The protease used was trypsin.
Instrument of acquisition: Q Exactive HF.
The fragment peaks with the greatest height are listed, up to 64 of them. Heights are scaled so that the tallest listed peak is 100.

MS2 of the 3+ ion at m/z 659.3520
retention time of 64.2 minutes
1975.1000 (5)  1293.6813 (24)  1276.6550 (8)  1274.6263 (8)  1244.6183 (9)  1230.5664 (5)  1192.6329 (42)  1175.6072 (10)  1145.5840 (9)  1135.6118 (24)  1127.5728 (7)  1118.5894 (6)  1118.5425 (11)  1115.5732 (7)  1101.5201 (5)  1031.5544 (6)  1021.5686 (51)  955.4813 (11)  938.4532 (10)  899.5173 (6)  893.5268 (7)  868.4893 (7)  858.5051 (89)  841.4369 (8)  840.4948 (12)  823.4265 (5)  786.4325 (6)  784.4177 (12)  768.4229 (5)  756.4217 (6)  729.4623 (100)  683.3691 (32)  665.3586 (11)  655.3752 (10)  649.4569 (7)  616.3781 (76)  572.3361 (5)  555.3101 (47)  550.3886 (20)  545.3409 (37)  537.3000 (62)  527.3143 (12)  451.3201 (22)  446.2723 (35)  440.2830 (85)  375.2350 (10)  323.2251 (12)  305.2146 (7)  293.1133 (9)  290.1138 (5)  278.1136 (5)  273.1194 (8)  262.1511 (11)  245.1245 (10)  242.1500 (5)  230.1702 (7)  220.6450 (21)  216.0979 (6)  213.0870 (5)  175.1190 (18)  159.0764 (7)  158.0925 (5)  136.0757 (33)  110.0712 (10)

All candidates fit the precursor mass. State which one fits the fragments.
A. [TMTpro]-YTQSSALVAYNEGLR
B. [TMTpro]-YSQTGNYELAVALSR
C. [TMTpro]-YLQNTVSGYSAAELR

Option: B; peptide: [TMTpro]-YSQTGNYELAVALSR. Matched b and y ion counts: 3 for A, 18 for B and 1 for C.

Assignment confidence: 0.99
Ions assigned: 136.0757 -> Imm-Y | 158.0925 -> y1-NH3 | 159.0764 -> internal TG | 175.1190 -> y1 | 216.0979 -> internal SQ | 242.1500 -> internal AVA | 245.1245 -> y2-NH3 | 262.1511 -> y2 | 273.1194 -> internal TGN | 278.1136 -> internal NY | 293.1133 -> internal YE | 305.2146 -> tag ion | 375.2350 -> y3 | 440.2830 -> a1 | 446.2723 -> y4 | 527.3143 -> a2 | 537.3000 -> b2-H2O | 545.3409 -> y5 | 555.3101 -> b2 | 616.3781 -> y6 | 655.3752 -> a3 | 665.3586 -> b3-H2O | 683.3691 -> b3 | 729.4623 -> y7 | 756.4217 -> a4 | 784.4177 -> b4 | 823.4265 -> b5-H2O | 840.4948 -> y8-H2O | 841.4369 -> b5 | 858.5051 -> y8 | 938.4532 -> b6-NH3 | 955.4813 -> b6 | 1021.5686 -> y9 | 1101.5201 -> b7-NH3 | 1118.5425 -> b7 | 1118.5894 -> y10-NH3 | 1135.6118 -> y10 | 1175.6072 -> y11-NH3 | 1192.6329 -> y11 | 1230.5664 -> b8-NH3 | 1276.6550 -> y12-NH3 | 1293.6813 -> y12